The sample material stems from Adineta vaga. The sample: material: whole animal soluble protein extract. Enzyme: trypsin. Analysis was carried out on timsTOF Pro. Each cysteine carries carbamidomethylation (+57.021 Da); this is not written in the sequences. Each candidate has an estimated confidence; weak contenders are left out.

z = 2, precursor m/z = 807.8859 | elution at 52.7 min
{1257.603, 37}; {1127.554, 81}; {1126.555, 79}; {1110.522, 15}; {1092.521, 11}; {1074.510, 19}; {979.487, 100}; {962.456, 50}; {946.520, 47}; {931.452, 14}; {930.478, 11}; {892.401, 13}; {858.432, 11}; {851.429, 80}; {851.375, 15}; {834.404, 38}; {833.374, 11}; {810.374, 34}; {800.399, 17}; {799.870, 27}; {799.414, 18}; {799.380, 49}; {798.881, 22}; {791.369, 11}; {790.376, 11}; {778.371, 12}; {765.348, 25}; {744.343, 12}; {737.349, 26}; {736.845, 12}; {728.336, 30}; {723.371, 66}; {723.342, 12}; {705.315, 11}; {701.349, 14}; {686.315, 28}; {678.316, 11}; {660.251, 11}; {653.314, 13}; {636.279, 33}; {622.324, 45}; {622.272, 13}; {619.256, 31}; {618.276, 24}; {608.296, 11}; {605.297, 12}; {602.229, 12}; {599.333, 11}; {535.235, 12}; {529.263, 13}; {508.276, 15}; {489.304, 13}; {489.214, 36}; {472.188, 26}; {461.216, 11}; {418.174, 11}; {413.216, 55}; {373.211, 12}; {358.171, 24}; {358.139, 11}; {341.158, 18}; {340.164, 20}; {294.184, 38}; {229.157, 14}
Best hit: AATNMFQQTNDVFK
Reliability: 99%
Modifications: none | Chemical formula: C70H107N19O23S | Cleavages seen: 10 of 13
Labelled peaks: y_2 (294.184), y_4 (508.276), y_5 (622.324), y_6 (723.371), y_7 (851.429), y_8 (979.487), y_9 (1126.555), y_10 (1257.603), y_11++ (686.315), y_12++ (736.845), b_4 (358.171), b_5 (489.214), b_6 (636.279), b_8 (892.401), y_5-NH3 (605.297), y_7-NH3 (834.404), y_8-NH3 (962.456), y_12-NH3++ (728.336), b_4-H2O (340.164), b_5-NH3 (472.188), b_6-H2O (618.276), b_6-NH3 (619.256), a_5 (461.216), p-H2O++ (798.881), p-NH3++ (799.380), internal-ATNM (418.174), internal-MFQQ (535.235), y_9 M+1 (1127.554)